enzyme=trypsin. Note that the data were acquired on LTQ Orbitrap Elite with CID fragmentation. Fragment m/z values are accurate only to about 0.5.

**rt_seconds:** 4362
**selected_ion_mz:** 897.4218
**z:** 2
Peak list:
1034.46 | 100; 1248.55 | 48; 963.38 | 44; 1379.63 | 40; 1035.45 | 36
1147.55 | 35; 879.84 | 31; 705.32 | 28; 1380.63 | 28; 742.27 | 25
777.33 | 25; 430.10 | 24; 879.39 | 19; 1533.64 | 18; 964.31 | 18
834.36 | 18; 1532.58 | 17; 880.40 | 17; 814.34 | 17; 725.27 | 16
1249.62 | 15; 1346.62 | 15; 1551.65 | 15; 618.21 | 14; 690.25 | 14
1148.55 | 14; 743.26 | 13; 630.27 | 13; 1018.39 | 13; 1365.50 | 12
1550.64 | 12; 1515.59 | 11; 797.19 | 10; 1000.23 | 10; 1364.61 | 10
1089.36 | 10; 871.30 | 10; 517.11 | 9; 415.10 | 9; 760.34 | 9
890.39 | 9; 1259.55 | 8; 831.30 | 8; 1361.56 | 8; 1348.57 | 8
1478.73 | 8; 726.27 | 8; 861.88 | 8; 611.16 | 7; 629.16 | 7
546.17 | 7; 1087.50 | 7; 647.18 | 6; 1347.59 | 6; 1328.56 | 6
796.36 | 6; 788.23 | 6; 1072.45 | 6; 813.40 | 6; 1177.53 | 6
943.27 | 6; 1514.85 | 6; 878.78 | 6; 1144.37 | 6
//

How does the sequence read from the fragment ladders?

The precursor appears at m/z 897.4218 with charge 2+; its neutral mass is 1792.829 Da.

The y ladder begins at 19.018 (water plus a proton) and is read from the C-terminus:
y? 430.10: +411.08 = an unread stretch
y? 517.11: +87.01 = S
y? 618.21: +101.10 = T
y? 705.32: +87.11 = S
y? 834.36: +129.04 = E
y? 963.38: +129.02 = E
y? 1034.46: +71.08 = A
y? 1147.55: +113.09 = L/I
y? 1248.55: +101.00 = T
y? 1379.63: +131.08 = M
y? 1478.73: +99.10 = V
Subtract the last y ion from the whole peptide (MH+): 315.11 = a gap consistent with E + W

b ions in order from the N-terminus, measured from a proton (1.007):
b? 415.10: +414.09 = an unread stretch
b? 546.17: +131.07 = M
b? 647.18: +101.01 = T
b? 760.34: +113.16 = L/I
b? 831.30: +70.96 = A
b? 1089.36: +258.06 = tentatively E + E
b? 1364.61: +275.25 = a gap consistent with C(+57.02) + D, or F + K/Q, or K/Q + M(+15.99)
b? 1550.64: +186.03 = W
Gap from the last b ion to MH+ - H2O: 225.19 = a gap consistent with K/Q + P

What the steps support is [gap 315.11]VMTLAEESTSW[gap 225.19]; they leave the rest open. L is written for L/I.

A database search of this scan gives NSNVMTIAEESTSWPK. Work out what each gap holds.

315.11: NSN, 315.118 by calculation
225.19: PK, 225.148 by calculation
Whole peptide: calculated 1792.830 Da, measured 1792.829.

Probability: 0.99
Peak annotations: y3 (430.10), y4 (517.11), y5 (618.21), y6 (705.32), y7 (834.36), y8 (963.38), y9 (1034.46), y10 (1147.55), y11 (1248.55), y12 (1379.63), y12 2+ (690.25), y13 (1478.73), b4 (415.10), b5 (546.17), b6 (647.18), b7 (760.34), b8 (831.30), b10 (1089.36), b13 (1364.61), b14 (1550.64), y12-H2O (1361.56), b6-H2O (629.16), b6-NH3 (630.27), b7-H2O (742.27), b8-H2O (813.40), b8-NH3 (814.34), b9-NH3 (943.27), b10-NH3 (1072.45), b12-H2O (1259.55), b13-H2O (1346.62), b14-H2O (1532.58), b14-NH3 (1533.64), y8 iso1 (964.31), y9 iso1 (1035.45), y10 iso1 (1148.55), y11 iso1 (1249.62), y12 iso1 (1380.63)